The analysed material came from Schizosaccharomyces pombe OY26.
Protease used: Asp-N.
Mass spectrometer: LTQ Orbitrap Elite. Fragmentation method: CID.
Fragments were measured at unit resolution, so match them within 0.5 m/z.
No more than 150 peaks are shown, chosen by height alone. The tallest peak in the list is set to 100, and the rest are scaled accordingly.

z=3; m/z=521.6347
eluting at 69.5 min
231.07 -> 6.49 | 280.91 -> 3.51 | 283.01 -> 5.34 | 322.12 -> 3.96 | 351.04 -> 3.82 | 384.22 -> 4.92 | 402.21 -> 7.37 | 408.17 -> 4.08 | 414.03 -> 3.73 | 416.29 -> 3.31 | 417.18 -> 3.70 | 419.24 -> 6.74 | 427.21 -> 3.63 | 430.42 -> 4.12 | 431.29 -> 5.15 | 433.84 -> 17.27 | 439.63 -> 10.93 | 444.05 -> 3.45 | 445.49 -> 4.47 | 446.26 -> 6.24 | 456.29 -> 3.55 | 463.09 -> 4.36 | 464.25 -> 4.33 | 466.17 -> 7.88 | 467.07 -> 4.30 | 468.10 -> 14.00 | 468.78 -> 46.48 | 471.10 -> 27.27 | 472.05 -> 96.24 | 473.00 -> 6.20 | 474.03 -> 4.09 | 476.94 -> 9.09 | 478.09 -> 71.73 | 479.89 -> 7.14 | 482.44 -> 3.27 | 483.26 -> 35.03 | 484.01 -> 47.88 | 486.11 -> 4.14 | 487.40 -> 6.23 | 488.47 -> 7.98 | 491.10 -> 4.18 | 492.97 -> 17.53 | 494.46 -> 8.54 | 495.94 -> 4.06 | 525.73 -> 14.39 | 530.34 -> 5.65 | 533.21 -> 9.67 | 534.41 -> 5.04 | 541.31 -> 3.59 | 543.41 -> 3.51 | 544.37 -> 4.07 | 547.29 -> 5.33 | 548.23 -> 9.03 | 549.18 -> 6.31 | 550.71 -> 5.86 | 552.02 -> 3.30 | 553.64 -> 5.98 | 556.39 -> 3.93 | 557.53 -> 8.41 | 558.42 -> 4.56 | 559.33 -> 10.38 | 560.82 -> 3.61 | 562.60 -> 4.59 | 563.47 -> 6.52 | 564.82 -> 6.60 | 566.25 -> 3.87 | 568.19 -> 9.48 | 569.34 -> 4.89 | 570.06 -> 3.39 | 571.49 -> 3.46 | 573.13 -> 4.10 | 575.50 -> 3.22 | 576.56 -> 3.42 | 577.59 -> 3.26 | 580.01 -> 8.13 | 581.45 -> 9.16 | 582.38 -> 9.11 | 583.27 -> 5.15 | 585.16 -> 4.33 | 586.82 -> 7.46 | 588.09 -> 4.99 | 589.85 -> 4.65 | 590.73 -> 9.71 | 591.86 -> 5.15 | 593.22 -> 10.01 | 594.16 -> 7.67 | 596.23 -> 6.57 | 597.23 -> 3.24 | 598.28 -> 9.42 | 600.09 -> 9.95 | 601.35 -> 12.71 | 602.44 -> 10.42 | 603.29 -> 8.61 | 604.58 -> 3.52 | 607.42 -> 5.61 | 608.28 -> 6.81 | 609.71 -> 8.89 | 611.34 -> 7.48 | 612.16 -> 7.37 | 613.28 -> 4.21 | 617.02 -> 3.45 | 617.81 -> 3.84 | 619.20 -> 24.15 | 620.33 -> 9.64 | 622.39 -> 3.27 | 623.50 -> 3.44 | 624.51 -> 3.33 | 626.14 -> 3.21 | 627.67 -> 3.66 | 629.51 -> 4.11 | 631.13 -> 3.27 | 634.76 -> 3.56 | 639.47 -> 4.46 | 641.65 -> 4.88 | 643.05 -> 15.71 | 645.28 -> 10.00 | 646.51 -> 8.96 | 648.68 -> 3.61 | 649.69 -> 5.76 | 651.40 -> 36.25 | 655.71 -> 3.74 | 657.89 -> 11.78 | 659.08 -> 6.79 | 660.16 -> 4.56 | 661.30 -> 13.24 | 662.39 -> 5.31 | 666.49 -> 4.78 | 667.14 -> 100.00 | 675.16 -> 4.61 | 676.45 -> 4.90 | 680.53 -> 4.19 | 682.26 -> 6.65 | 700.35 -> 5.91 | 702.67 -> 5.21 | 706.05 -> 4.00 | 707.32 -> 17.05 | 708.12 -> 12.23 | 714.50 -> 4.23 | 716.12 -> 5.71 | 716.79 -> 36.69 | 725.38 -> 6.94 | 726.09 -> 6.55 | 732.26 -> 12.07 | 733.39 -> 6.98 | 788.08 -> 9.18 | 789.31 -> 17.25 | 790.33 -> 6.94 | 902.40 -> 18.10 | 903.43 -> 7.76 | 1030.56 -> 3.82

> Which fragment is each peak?
231.07 = y2 +VL | 446.26 = y4 +SK | 533.21 = y5 +S | 661.30 = y6 +K | 483.26 = y13^3 | 548.23 = b4 | 619.20 = b5 +A | 732.26 = b6 +L | 789.31 = b7 +G | 902.40 = b8 +I | 1030.56 = b9 +K | 559.33 = b10^2 +S | 667.14 = b12^2 +SK | 716.79 = b13^2 +V | 478.09 = b13^3 | 657.89 = b12-H2O^2 | 707.32 = b13-H2O^2 | 620.33 = b5 M+1 | 662.39 = y6 M+1 | 733.39 = b6 M+1 | 790.33 = b7 M+1 | 903.43 = b8 M+1

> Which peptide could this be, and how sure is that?
DRFEALGIKSSKVL [very high]

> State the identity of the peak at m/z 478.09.
Ion: b13^3. m/z: 478.09. Corresponds to the first 13 residues (DRFEALGIKSSKV), charge 3+.